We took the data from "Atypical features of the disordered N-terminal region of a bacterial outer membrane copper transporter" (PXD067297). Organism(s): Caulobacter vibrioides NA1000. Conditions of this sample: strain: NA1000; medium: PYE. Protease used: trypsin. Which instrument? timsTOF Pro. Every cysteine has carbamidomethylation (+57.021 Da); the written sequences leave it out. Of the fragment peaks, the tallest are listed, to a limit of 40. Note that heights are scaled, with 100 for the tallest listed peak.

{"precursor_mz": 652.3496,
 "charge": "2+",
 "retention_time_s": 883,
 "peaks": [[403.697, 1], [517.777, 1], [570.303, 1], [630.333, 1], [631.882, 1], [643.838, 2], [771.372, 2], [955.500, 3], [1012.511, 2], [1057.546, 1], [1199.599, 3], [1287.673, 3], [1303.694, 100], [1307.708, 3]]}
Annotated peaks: 771.372: b7, 955.500: b9, 570.303: b11-18^2, 643.838: parent-17^2, 1303.694: parent
Proposed peptide: NRPQSTSALTTK
Conf.: 0.60
Lower-ranked matches: none of these 0.40